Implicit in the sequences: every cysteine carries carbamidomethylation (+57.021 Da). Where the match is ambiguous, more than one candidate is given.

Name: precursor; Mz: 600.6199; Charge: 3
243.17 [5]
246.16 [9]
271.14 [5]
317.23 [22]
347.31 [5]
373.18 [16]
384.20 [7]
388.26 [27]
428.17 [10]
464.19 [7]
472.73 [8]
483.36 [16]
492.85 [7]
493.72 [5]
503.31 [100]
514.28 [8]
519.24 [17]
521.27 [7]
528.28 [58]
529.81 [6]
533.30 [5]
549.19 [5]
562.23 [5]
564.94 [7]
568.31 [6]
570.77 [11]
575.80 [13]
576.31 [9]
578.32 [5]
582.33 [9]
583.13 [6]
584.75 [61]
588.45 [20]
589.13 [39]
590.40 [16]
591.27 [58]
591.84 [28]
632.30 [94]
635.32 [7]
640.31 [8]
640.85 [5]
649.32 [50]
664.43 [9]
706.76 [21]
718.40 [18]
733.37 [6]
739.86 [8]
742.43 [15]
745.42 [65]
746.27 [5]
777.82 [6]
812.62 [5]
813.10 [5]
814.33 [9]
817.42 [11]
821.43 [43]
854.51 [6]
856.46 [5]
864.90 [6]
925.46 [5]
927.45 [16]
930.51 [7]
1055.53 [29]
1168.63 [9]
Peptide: ASYEHPELQLEDAAAR (almost certain)
Modifications: none | Formula: C77H118N22O28 | Monoisotopic mass: 1798.8486 Da | Order not shown by the fragments: E4-E7, A15-R16
Peak labels:
243.17 [5] [?]
246.16 [9] [y2]
271.14 [5] [?]
317.23 [22] [y3]
347.31 [5] [?]
373.18 [16] [y7(2+)]
384.20 [7] [?]
388.26 [27] [y4]
428.17 [10] [?]
464.19 [7] [b8(2+)]
472.73 [8] [?]
483.36 [16] [?]
492.85 [7] [?]
493.72 [5] [?]
503.31 [100] [y5]
514.28 [8] [?]
519.24 [17] [b9-H2O(2+)]
521.27 [7] [?]
528.28 [58] [b9(2+)]
529.81 [6] [?]
533.30 [5] [?]
549.19 [5] [?]
562.23 [5] [?]
564.94 [7] [?]
568.31 [6] [?]
570.77 [11] [?]
575.80 [13] [b10-H2O(2+)]
576.31 [9] [?]
578.32 [5] [?]
582.33 [9] [?]
583.13 [6] [?]
584.75 [61] [b10(2+)]
588.45 [20] [?]
589.13 [39] [?]
590.40 [16] [?]
591.27 [58] [?]
591.84 [28] [?]
632.30 [94] [y6]
635.32 [7] [?]
640.31 [8] [b11-H2O(2+)]
640.85 [5] [?]
649.32 [50] [b11(2+)]
664.43 [9] [?]
706.76 [21] [b12(2+)]
718.40 [18] [?]
733.37 [6] [b13-H2O(2+)]
739.86 [8] [y13(2+)]
742.43 [15] [b13(2+)]
745.42 [65] [y7]
746.27 [5] [y7 iso1]
777.82 [6] [b14(2+)]
812.62 [5] [?]
813.10 [5] [?]
814.33 [9] [b7]
817.42 [11] [?]
821.43 [43] [y14(2+)]
854.51 [6] [?]
856.46 [5] [?]
864.90 [6] [y15(2+)]
925.46 [5] [?]
927.45 [16] [b8]
930.51 [7] [?]
1055.53 [29] [b9]
1168.63 [9] [b10]

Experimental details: The analysed material came from Prymnesium parvum. Enzyme used for proteolysis: trypsin. Spectra were recorded on Orbitrap Fusion using CID fragmentation. Fragment tolerance: 0.5 m/z.